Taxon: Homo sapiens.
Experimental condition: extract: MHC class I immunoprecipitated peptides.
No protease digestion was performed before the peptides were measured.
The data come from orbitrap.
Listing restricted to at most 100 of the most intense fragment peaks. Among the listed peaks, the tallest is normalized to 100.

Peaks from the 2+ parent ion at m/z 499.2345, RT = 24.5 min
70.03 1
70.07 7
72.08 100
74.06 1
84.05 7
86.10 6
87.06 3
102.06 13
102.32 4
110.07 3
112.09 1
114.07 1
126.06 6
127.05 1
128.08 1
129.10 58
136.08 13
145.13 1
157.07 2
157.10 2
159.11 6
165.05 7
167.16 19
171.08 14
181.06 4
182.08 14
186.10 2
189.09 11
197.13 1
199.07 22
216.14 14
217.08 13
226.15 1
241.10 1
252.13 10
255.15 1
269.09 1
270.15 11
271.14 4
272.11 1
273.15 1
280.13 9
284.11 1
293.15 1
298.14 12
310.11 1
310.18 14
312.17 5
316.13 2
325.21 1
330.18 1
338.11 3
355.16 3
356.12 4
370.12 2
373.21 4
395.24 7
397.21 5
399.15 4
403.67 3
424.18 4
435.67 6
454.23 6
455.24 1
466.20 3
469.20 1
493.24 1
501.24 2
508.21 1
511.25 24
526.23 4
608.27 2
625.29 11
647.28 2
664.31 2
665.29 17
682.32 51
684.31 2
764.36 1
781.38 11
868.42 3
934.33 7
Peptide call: ESVGNGGSKY
Match confidence: 0.99
Mods: none
Chemical formula: C41H64N12O17
Mass error: +3.2 ppm
Matched intensity: 70%
Backbone bonds with an ion: 9 of 9
From protein: OTU domain-containing protein 7B (OTUD7B, Q6GQQ9)
Position in protein: 579-588
Organism: Homo sapiens
Measured neutral mass: 996.454 Da
Matched peaks: 72.08 [immonium V]; 84.05 [immonium E-H2O]; 87.06 [immonium N]; 102.06 [a1]; 129.10 [int VG-CO]; 136.08 [immonium Y]; 157.10 [int VG]; 182.08 [y1]; 189.09 [a2]; 199.07 [b2-H2O]; 216.14 [int SK]; 217.08 [b2]; 255.15 [int GSK-H2O]; 271.14 [int VGN]; 273.15 [int GSK]; 293.15 [y2-NH3]; 298.14 [b3-H2O]; 310.18 [y2]; 316.13 [int NGGS]; 330.18 [int GGSK]; 355.16 [b4-H2O]; 397.21 [y3]; 454.23 [y4]; 469.20 [b5-H2O]; 493.24 [y5-H2O]; 511.25 [y5]; 526.23 [b6-H2O]; 608.27 [y6-NH3]; 625.29 [y6]; 664.31 [y7-H2O]; 665.29 [y7-NH3]; 682.32 [y7]; 764.36 [y8-NH3]; 781.38 [y8]; 868.42 [y9]